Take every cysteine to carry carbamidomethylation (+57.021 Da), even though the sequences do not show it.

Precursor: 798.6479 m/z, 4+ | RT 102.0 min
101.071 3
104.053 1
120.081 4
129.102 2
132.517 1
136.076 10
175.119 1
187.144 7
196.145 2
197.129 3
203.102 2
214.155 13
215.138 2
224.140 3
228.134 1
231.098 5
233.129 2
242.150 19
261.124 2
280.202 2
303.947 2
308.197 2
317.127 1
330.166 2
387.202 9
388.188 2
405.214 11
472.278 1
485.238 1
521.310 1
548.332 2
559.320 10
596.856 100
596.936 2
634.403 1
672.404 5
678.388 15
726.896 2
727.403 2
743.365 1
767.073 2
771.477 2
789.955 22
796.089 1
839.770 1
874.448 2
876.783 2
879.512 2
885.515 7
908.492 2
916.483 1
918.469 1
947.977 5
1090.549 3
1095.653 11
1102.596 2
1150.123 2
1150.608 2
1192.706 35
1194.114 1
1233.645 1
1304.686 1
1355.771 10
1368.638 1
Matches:
  TEMGQQMSPSELSHPVPLSFEPVKNFFK - 60%
  none of these - 40%
Neutral mass: 3190.562 Da
Annotation: 879.512 = y7, 726.896 = y12++, 1150.123 = y20++, 767.073 = y20+++, 796.089 = y21+++, 839.770 = y22+++, 231.098 = b2, 129.102 = y1-H2O, 203.102 = a2, 101.071 = imm Q, 104.053 = imm M, 120.081 = imm F, 727.403 = y12++ isotope
Apparently also in the isolation window: QIYPPINVLPSLSR/2 at m/z 798.96, with 175.119 = y1, 242.150 = b2, 405.214 = b3, 559.320 = y5, 672.404 = y6, 771.477 = y7, 885.515 = y8, 1095.653 = y10, 1192.706 = y11, 1355.771 = y12

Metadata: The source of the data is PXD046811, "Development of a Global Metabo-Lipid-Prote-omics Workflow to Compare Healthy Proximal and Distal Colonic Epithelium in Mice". The sample under study is from Mus musculus. Conditions of this sample: genotype: wild type; health: healthy. Cleavage enzyme: trypsin. Peptides were fragmented with HCD and the spectra were recorded on Q Exactive HF-X.